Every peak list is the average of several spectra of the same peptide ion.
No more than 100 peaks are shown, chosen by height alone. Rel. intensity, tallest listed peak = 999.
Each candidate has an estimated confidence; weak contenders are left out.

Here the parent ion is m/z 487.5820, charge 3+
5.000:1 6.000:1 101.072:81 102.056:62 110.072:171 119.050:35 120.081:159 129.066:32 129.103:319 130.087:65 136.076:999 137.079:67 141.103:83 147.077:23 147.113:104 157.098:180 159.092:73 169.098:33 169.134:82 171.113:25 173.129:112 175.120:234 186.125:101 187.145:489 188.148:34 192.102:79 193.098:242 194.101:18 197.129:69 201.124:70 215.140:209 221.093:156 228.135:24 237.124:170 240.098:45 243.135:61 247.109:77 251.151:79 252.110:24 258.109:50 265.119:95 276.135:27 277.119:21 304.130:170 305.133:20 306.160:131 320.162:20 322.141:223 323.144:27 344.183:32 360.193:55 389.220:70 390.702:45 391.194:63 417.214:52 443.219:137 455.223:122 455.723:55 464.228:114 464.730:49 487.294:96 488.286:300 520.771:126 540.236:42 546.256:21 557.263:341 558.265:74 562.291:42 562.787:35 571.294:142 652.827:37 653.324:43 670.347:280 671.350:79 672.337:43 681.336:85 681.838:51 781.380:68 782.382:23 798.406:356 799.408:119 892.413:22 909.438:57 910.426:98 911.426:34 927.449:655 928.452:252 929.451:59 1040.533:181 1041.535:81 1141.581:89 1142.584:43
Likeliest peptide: VGYTIEQINHMR (prob. 99%)
PTMs: none
Share of listed intensity explained: 82%
Bonds covered: 11 of 11
Protein match: Protein SopA (sopA, P62556)
Protein positions: 80-91
Taxon: Escherichia coli
Peaks accounted for: 101.07 (imm(Q)), 102.06 (imm(E)), 110.07 (imm(H)), 129.10 (a2), 136.08 (imm(Y)), 137.08 (imm(Y) M+1), 157.10 (b2), 175.12 (y1), 187.15 (TI-CO internal), 188.15 (TI-CO internal M+1), 193.10 (GY-CO internal), 194.10 (GY-CO internal M+1), 197.13 (TI-H2O internal), 215.14 (TI internal), 221.09 (GY internal), 228.14 (IN internal), 237.12 (YT-CO internal), 240.10 (EQ-H2O internal), 243.14 (IE internal), 247.11 (YT-H2O internal), 252.11 (NH internal), 258.11 (EQ internal), 265.12 (YT internal), 304.13 (GYT-H2O internal), 305.13 (GYT-H2O internal M+1), 306.16 (y2), 320.16 (b3), 322.14 (GYT internal), 323.14 (GYT internal M+1), 344.18 (TIE internal), 391.19 (y6-NH3^2), 443.22 (y3), 455.22 (y7-H2O^2), 455.72 (y7-H2O^2 M+1), 464.23 (y7^2), 464.73 (y7^2 M+1), 520.77 (y8^2), 540.24 (y4-NH3), 557.26 (y4), 558.27 (y4 M+1), 562.29 (y9-H2O^2), 562.79 (y9-H2O^2 M+1), 571.29 (y9^2), 652.83 (y10^2), 653.32 (y5-NH3), 670.35 (y5), 671.35 (y5 M+1), 672.34 (y11-H2O^2), 681.34 (y11^2), 681.84 (y11^2 M+1), 781.38 (y6-NH3), 782.38 (y6-NH3 M+1), 798.41 (y6), 799.41 (y6 M+1), 909.44 (y7-H2O), 910.43 (y7-NH3), 911.43 (y7-NH3 M+1), 927.45 (y7), 928.45 (y7 M+1), 929.45 (y7 M+2), 1040.53 (y8), 1041.54 (y8 M+1), 1141.58 (y9), 1142.58 (y9 M+1)

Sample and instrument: Origin (species): Escherichia coli. The peptide ions were fragmented by HCD.